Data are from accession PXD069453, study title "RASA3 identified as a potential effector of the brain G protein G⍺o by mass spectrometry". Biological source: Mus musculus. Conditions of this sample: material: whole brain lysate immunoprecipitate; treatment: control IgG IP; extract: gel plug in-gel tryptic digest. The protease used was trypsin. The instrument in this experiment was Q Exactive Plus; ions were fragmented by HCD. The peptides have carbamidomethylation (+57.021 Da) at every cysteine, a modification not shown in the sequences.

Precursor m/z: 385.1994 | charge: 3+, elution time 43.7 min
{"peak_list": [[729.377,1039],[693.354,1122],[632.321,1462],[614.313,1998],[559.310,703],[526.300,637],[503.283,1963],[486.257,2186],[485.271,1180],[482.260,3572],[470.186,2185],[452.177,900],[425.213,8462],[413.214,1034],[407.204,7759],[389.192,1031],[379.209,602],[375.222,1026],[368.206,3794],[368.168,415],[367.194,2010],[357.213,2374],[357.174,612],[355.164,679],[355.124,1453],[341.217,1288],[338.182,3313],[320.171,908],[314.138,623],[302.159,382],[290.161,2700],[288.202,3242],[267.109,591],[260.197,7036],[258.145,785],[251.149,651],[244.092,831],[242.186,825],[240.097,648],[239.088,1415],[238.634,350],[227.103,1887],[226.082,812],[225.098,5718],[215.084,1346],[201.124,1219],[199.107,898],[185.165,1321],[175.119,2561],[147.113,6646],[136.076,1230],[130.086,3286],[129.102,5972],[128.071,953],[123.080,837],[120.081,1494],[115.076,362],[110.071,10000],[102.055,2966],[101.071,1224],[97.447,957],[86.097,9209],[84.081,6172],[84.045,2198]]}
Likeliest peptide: HSLSPEQDIK (99%)
Mods: none
Molecular formula: C49H80N14O18
Theoretical neutral mass: 1152.5775 Da
Mass error: -1.0 ppm
Bond coverage: 8 of 9
Peak labels: 147.113 -> y1, 260.197 -> y2, 375.222 -> y3, 503.283 -> y4, 632.321 -> y5, 729.377 -> y6, 225.098 -> b2, 338.182 -> b3, 425.213 -> b4, 129.102 -> y1-H2O, 130.086 -> y1-NH3, 242.186 -> y2-H2O, 357.213 -> y3-H2O, 485.271 -> y4-H2O, 486.257 -> y4-NH3, 614.313 -> y5-H2O, 320.171 -> b3-H2O, 407.204 -> b4-H2O, 199.107 -> int PE-CO, 201.124 -> int SL, 227.103 -> int PE, 244.092 -> int QD, 357.174 -> int QDI, 470.186 -> int PEQD, 84.045 -> immonium E-H2O, 84.081 -> immonium K-NH3, 86.097 -> immonium L/I, 101.071 -> immonium Q, 102.055 -> immonium E, 110.071 -> immonium H